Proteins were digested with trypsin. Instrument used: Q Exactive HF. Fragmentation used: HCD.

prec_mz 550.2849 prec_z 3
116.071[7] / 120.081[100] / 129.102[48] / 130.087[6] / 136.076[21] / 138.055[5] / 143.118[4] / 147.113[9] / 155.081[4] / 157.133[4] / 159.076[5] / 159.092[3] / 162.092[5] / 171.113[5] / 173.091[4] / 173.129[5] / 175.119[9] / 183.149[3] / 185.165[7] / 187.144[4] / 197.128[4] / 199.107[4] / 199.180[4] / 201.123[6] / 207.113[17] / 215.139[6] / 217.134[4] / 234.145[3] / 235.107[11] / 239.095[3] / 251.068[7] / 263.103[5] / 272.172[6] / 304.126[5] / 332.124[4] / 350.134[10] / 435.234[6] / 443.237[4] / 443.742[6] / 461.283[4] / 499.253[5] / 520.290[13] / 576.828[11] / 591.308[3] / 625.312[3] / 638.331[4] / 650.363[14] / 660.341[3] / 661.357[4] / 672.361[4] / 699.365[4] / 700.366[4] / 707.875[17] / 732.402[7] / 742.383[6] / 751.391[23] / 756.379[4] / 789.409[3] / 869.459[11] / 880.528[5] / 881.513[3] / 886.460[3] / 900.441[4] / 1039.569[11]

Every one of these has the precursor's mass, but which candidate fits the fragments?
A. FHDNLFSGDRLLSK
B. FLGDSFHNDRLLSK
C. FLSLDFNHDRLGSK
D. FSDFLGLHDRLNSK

Choice D (FSDFLGLHDRLNSK). b and y ions matched in the spectrum: 3 for A, 3 for B, 4 for C and 13 for D.

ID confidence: 0.99
Fragment assignments: imm(F) (120.081) | y1-H2O (129.102) | y1-NH3 (130.087) | LG-CO internal (143.118) | y1 (147.113) | LG internal (171.113) | a2 (207.113) | y2 (234.145) | b2 (235.107) | DF internal (263.103) | b3-H2O (332.124) | b3 (350.134) | y7++ (435.234) | y9++ (520.290) | y10++ (576.828) | y11++ (650.363) | y12++ (707.875) | y6 (732.402) | y13-H2O++ (742.383) | y13++ (751.391) | y7 (869.459) | y9 (1039.569)